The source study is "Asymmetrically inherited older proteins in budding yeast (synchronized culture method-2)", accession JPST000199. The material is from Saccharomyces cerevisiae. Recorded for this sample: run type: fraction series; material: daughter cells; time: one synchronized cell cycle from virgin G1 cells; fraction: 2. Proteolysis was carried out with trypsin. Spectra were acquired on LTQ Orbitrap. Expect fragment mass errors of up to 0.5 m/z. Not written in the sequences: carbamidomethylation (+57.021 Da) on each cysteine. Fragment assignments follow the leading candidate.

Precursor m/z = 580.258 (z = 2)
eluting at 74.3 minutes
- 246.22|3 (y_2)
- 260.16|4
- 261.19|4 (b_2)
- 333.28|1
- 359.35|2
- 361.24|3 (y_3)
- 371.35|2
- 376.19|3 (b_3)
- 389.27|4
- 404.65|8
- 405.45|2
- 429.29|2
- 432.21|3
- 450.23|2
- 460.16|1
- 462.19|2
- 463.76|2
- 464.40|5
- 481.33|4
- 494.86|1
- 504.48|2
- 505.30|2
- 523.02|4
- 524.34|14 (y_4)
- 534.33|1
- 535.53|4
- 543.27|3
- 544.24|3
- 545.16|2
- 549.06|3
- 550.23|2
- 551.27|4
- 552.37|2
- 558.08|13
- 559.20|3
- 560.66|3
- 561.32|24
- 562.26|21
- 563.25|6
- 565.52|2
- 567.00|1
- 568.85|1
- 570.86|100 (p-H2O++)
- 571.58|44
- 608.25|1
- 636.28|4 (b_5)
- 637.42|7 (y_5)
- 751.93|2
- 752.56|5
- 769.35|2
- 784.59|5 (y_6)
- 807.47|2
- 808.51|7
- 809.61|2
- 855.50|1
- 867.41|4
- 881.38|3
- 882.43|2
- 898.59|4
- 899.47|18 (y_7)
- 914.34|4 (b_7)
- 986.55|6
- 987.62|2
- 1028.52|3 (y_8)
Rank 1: MEDFIYDAR (prob. 0.99)
Modifications: none
Theoretical neutral mass: 1158.5016 Da
Bond coverage: 7 of 8
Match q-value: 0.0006
Measured neutral mass: 1158.501 Da
Order not fixed by the main ion series: A8-R9